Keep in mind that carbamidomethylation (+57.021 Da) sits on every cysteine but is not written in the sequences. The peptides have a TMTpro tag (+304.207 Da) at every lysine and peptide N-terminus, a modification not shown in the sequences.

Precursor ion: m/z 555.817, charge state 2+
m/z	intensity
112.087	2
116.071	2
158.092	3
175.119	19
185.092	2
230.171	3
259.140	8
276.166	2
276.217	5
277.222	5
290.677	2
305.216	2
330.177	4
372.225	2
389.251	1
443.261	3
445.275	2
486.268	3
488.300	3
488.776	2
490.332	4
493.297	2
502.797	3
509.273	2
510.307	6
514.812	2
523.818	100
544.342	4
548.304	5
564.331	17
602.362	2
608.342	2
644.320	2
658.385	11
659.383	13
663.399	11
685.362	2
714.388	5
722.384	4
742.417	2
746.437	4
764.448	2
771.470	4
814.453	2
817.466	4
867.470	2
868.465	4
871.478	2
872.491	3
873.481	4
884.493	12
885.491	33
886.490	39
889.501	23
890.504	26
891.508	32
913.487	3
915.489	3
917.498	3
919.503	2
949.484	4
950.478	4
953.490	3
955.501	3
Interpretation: M(+15.99)GVNLTR
P(correct): 90%
Chemical formula: C40[13C]7H84N12[15N]2O14S
Monoisotopic mass: 1109.6188 Da
Cleavages seen: 6 of 6
Protein match: Pyrroline-5-carboxylate reductase 2 (PYCR2, Q96C36)
Position in protein: 48-54
Neutral mass: 1109.619 Da
Residues the ladder does not order: none
Ions assigned: 175.119 y1 | 276.166 y2 | 389.251 y3 | 602.362 y5 | 659.383 y6 | 509.273 b2 | 608.342 b3 | 722.384 b4 | 158.092 y1-NH3 | 259.140 y2-NH3 | 372.225 y3-NH3 | 486.268 y4-NH3 | 445.275 b2-CH4SO | 544.342 b3-CH4SO | 658.385 b4-CH4SO | 771.470 b5-CH4SO | 817.466 b5-H2O | 523.818 prec-CH4SO^2 | 112.087 immonium R-NH3 | 305.216 whole tag

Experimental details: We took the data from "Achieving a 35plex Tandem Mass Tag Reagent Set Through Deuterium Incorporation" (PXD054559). The analysed material came from Homo sapiens. Digestion enzyme: trypsin. Precursor fragmentation: HCD.